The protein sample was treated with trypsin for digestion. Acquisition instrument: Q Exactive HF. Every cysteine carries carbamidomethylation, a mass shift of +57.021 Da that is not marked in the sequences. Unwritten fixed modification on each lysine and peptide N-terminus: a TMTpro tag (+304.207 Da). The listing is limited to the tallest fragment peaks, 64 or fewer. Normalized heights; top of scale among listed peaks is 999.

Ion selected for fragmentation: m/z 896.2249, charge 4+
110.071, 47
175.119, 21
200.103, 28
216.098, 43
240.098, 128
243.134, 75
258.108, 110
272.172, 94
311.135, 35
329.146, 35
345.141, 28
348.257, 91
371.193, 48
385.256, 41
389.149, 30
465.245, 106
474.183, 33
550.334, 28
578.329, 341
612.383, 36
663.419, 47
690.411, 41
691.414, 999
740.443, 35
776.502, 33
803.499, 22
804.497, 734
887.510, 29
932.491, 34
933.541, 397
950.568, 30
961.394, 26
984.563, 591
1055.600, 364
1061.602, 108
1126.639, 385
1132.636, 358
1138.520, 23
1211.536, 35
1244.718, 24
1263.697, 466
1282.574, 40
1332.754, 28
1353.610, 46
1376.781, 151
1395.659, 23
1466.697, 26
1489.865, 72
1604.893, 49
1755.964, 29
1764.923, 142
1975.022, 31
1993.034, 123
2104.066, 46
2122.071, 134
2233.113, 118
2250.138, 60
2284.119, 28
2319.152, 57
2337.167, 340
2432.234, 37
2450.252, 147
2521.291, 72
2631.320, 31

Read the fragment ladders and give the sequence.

Neutral mass 3580.870 Da (precursor m/z 896.2249, 4+).

y ladder (C-terminus first), start = water + proton (19.018):
y1 175.119: +156.101 = R
y2 272.172: +97.053 = P
y3 385.256: +113.084 = L/I
y5 612.383: +227.127 = a mass that would fit A + R, or L/I + N, or Q + V
y6 740.443: +128.060 = Q
y7 887.510: +147.067 = F
y8 984.563: +97.053 = P
y9 1055.600: +71.037 = A
y10 1126.639: +71.039 = A
y11 1263.697: +137.058 = H
y12 1376.781: +113.084 = L/I
y13 1489.865: +113.084 = L/I
y14 1604.893: +115.028 = D
y15 1764.923: +160.030 = C(+57.02)
y17 1993.034: +228.111 = a mass that would fit D + L/I, or E + V, or M + P
y18 2122.071: +129.037 = E
y19 2250.138: +128.067 = Q
y20 2337.167: +87.029 = S
y21 2450.252: +113.085 = L/I
y22 2521.291: +71.039 = A
From the end of the y ladder to the whole peptide (MH+): 1060.59 = an open gap

b series | from N-terminus | start H+ (1.007):
b1 465.245: +464.238 = C(+57.02) with the terminal +304.21
b2 578.329: +113.084 = L/I
b3 691.414: +113.085 = L/I
b4 804.497: +113.083 = L/I
b5 933.541: +129.044 = E
b6 1061.602: +128.061 = Q
b7 1132.636: +71.034 = A
b9 1332.754: +200.118 = a mass that would fit L/I + S, or T + V

Together the steps give CLLLEQALSQE[228.111 Da]CDLLHAAPFQ[227.127 Da]LPR, with each open stretch written as its mass. Any L could be I.

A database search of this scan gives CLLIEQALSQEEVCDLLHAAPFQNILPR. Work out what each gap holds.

228.111 Da is EV, whose residues add up to 228.111.
227.127 Da is NI, whose residues add up to 227.127.
The whole peptide comes to 3580.871 Da, against 3580.870 measured.

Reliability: 0.99
What each peak is:
110.071  immonium H
175.119  y1
200.103  int(QA)
216.098  int(SQ)
240.098  int(EQ-H2O)
243.134  int(IE)
258.108  int(EQ)
272.172  y2
311.135  int(EQA-H2O)
329.146  int(EQA)
345.141  int(SQE)
371.193  int(IEQ)
385.256  y3
389.149  int(EVC)
465.245  b1
474.183  int(SQEE)
550.334  a2
578.329  b2
612.383  y5
663.419  a3
691.414  b3
740.443  y6
776.502  a4
804.497  b4
887.510  y7
932.491  y16++
933.541  b5
984.563  y8
1055.600  y9
1061.602  b6
1126.639  y10
1132.636  b7
1263.697  y11
1332.754  b9
1376.781  y12
1489.865  y13
1604.893  y14
1764.923  y15
1975.022  y17-H2O
1993.034  y17
2104.066  y18-H2O
2122.071  y18
2233.113  y19-NH3
2250.138  y19
2337.167  y20
2432.234  y21-H2O
2450.252  y21
2521.291  y22
2631.320  y23-H2O